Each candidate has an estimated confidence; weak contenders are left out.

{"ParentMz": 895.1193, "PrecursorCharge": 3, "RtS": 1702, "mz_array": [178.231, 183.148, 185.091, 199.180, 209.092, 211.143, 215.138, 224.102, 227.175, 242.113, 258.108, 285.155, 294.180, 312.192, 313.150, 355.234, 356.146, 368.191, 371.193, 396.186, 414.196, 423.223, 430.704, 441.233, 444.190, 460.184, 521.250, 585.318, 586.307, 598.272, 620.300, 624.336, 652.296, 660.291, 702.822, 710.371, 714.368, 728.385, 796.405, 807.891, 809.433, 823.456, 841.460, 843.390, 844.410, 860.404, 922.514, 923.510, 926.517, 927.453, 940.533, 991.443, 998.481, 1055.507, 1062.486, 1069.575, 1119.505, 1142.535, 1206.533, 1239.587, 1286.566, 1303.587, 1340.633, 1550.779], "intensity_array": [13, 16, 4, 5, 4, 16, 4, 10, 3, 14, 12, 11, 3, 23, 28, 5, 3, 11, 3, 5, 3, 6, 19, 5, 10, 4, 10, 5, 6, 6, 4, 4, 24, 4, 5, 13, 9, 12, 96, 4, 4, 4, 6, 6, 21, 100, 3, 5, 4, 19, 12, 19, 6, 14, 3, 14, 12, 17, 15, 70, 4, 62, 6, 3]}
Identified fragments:
y4 521.250
y7 +PNQ 860.404
y7++ 430.704
y8 +M 991.443
y9 +A 1062.486
y10 +G 1119.505
y11 +S 1206.533
y12 +P 1303.587
y12++ 652.296
y13++ +T 702.822
y15++ +PL 807.891
b2 +LL 227.175
b3 +Q 355.234
b5 +ET 585.318
b6 +E[Methyl] 728.385
b7 +L 841.460
b8 +V 940.533
b9 +E 1069.575
y7-CH4SO 796.405
y9-CH4SO 998.481
y10-CH4SO 1055.507
y11-CH4SO 1142.535
y12-CH4SO 1239.587
y12-NH3 1286.566
y12-CH4SO++ 620.300
y13-CH4SO 1340.633
y15-CH4SO 1550.779
b6-H2O 710.371
b7-H2O 823.456
b8-H2O 922.514
b8-NH3 923.510
a2 199.180
int(PL-CO) 183.148
int(PS) 185.091
int(PL) 211.143
int(LT) 215.138
int(PSG-H2O) 224.102
int(PSG) 242.113
int(QE) 258.108
int(PLT-H2O) 294.180
int(PLT) 312.192
int(PSGA) 313.150
int(LQE) 371.193
int(EPLT) 441.233
int(PSGAM) 444.190
Top candidate: LLQETE[Methyl]LVEPLTPSGAMPNQAQM[Oxidation]R
P(correct): 80%
Also possible: LLQE[Methyl]TELVEPLTPSGAMPNQAQM[Oxidation]R 10%
The peaks do not settle the modification site.
Taxon: Homo sapiens; Measured neutral mass: 2682.336 Da

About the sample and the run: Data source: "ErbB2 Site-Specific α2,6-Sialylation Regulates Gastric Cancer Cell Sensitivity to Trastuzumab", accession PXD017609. The sample was prepared from Homo sapiens. Proteins were proteolysed with trypsin. The measurements used Orbitrap Fusion as the mass spectrometer and HCD for fragmentation.